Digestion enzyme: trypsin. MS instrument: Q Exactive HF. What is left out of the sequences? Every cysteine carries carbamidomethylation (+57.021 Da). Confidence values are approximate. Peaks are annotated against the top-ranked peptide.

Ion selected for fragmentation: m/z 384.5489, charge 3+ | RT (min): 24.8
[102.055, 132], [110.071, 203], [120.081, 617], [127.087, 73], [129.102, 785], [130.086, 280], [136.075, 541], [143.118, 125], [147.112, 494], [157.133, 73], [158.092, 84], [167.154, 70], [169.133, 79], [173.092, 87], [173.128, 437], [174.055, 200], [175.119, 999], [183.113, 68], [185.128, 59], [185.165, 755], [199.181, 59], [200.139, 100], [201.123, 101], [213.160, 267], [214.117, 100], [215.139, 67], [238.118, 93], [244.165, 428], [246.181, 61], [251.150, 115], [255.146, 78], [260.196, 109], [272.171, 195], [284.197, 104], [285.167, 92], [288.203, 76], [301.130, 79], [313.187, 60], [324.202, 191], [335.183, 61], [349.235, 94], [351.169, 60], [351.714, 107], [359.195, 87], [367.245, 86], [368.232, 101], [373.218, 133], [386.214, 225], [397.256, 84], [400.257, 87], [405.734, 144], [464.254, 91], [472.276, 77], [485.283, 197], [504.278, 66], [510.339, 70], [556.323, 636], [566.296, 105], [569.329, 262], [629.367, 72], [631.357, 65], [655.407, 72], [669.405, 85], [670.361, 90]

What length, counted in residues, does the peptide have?
It has 9 residues.

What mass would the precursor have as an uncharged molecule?
A neutral mass of 1150.625 Da follows from (m/z − 1.00728) × 3.

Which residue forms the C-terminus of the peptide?
Lysine [K].

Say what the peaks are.
147.112  y1
260.196  y2
397.256  y3
510.339  y4
324.202  y5^2
405.734  y6^2
129.102  y1-H2O
130.086  y1-NH3
110.071  imm. H
136.075  imm. Y

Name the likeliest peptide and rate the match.
NNIYHIHIK
Match confidence: 0.99

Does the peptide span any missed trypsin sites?
Missed cleavages: none.